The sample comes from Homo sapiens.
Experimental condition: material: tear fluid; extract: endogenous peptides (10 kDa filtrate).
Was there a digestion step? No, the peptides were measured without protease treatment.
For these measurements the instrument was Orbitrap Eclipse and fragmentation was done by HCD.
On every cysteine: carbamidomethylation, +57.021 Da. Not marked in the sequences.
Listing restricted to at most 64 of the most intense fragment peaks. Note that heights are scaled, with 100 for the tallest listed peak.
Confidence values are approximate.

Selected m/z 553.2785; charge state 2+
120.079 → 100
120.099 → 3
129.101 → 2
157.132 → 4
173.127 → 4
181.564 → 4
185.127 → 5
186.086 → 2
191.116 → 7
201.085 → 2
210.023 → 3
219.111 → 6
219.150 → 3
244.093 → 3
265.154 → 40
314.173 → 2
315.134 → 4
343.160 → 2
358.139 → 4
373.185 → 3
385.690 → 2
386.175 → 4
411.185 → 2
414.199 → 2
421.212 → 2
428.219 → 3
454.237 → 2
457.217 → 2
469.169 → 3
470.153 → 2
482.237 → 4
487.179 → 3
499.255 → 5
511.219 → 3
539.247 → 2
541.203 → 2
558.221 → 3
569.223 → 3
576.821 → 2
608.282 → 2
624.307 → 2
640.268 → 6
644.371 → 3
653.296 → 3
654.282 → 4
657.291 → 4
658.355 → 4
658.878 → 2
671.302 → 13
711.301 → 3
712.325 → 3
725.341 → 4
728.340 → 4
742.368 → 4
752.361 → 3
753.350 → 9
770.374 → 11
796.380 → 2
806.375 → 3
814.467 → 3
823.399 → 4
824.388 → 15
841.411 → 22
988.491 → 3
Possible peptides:
- LAENAGDVAFV (confidence 99%)
Modified residues: none; Monoisotopic mass: 1104.5451 Da; Mass error: -2.4 ppm; Cleavages seen: 8 of 10; Protein match: Lactotransferrin (LTF, P02788); Precursor neutral mass: 1104.542 Da
Annotated peaks:
* 120.079 = imm. F
* 265.154 = y2
* 841.411 = b9
* 824.388 = b9-NH3
* 671.302 = b7
* 770.374 = b8
* 753.350 = b8-NH3
* 185.127 = b2
* 499.255 = b5
* 654.282 = b7-NH3
* 482.237 = b5-NH3
* 358.139 = NAGD internal
* 823.399 = b9-H2O
* 157.132 = a2
* 315.134 = AEN internal
* 244.093 = EN internal
* 752.361 = b8-H2O
* 988.491 = b10
* 653.296 = b7-H2O
* 428.219 = b4
* 411.185 = b4-NH3
* 314.173 = b3
* 539.247 = b6-NH3